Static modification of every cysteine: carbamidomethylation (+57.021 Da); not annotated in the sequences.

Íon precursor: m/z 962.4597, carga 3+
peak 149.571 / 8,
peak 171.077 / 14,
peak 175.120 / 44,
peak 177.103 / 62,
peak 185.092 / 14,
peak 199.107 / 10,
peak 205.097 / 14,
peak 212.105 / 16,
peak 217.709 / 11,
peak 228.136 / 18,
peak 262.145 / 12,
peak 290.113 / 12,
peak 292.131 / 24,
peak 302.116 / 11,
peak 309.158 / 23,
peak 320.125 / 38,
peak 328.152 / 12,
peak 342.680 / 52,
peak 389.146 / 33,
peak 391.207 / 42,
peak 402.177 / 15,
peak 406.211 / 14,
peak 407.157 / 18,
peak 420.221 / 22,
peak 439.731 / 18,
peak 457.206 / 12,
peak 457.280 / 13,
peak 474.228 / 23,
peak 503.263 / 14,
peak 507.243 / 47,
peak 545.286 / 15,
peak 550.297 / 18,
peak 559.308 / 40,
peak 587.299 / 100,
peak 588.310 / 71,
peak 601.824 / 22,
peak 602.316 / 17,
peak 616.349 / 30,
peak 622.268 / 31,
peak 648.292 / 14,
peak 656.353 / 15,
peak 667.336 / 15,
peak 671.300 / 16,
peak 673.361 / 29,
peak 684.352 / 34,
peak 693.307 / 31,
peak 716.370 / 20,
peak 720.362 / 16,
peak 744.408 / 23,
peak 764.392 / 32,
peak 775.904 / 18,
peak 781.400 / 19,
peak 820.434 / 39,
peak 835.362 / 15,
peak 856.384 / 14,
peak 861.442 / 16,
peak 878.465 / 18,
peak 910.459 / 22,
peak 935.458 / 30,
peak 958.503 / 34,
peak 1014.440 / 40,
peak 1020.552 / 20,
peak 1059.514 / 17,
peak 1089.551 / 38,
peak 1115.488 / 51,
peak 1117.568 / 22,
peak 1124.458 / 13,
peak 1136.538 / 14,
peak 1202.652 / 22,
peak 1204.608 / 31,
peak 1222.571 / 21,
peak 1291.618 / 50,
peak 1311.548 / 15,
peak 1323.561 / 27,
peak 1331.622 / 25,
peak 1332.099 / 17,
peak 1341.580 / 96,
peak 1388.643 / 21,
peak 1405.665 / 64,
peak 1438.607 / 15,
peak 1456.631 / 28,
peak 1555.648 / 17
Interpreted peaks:
| m/z | ion |
|---|---|
| 507.24 | y5 |
| 622.27 | y6 |
| 693.31 | y7 |
| 856.38 | y8 |
| 1014.44 | y10 |
| 1115.49 | y11 |
| 1341.58 | y13 |
| 671.30 | y13++ |
| 1456.63 | y14 |
| 1555.65 | y15 |
| 587.30 | b6 |
| 684.35 | b7 |
| 342.68 | b7++ |
| 781.40 | b8 |
| 391.21 | b8++ |
| 878.47 | b9 |
| 439.73 | b9++ |
| 1089.55 | b11 |
| 545.29 | b11++ |
| 1202.65 | b12 |
| 601.82 | b12++ |
| 1323.56 | y13-H2O |
| 1438.61 | y14-H2O |
| 667.34 | b7-NH3 |
| 861.44 | b9-NH3 |
| 764.39 | b15-NH3++ |
| 559.31 | a6 |
| 656.35 | a7 |
| 309.16 | internal PPN |
| 328.15 | internal PET |
| 406.21 | internal PPPN |
| 407.16 | internal YADG |
| 503.26 | internal PPPPN |
| 550.30 | internal PPNLQ |
| 616.35 | internal PPPPNL |
Interpretation: KGGACIPPPPNLQVDPETGTYADGSTDK (prob. 0.99)
Modifications: only the fixed ones; Formula: C123H193N33O45S; Precursor mass error: +0.8 ppm; Intensity explained: 49%; Cleavages seen: 15 of 27; From protein: SUPPRESSOR-OF-WHITE-APRICOT/SURP RNA-binding domain containing protein 1 (SWAP1, O49570); Location: 576-603; Stretches of unproven order: K1-I6, P10-N11, P16-E17, G19-T20, G24-K28

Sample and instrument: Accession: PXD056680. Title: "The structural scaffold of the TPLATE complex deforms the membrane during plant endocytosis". Derived from Arabidopsis thaliana. The study determines the structure and flexibility of the plant TPLATE endocytic complex by integrative structural approaches including crosslinking mass spectrometry. Proteins were subjected to digestion with trypsin.